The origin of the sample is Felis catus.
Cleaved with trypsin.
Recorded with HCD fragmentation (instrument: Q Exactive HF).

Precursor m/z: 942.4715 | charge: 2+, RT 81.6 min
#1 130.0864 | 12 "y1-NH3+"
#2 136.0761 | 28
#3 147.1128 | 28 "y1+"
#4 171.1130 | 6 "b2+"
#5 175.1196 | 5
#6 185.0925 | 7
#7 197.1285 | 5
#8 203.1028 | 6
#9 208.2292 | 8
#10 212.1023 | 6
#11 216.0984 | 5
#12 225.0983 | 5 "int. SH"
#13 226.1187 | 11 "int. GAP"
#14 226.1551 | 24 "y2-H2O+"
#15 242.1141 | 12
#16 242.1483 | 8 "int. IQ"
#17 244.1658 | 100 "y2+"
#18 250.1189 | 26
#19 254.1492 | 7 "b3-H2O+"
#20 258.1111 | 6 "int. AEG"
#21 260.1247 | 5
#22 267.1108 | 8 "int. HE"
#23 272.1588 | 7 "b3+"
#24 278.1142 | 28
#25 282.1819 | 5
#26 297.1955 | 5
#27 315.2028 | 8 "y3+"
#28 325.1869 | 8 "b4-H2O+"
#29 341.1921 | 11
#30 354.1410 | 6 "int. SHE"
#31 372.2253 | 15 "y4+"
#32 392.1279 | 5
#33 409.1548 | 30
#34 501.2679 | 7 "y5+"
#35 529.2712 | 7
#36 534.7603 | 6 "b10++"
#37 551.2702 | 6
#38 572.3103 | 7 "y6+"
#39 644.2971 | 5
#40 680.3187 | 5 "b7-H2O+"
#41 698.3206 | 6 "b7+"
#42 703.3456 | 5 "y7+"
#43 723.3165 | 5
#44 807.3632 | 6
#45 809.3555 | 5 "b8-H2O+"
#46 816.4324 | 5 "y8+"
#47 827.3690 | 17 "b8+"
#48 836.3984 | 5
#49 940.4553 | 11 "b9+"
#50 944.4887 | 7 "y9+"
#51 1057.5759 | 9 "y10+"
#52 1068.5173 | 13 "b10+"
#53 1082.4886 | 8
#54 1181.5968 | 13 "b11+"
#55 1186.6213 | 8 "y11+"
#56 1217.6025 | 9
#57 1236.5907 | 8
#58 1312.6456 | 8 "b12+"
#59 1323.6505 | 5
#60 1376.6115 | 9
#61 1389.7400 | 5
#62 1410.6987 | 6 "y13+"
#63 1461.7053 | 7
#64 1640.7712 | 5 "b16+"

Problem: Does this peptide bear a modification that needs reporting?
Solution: Negative.

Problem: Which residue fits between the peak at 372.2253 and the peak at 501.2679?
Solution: The interval measures 129.0426 and matches glutamate (E), residue mass 129.0426.

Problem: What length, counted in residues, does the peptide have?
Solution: 18 residues long.

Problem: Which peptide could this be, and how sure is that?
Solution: LGTAMSHEIQLMAEGAPK [secure, 99%]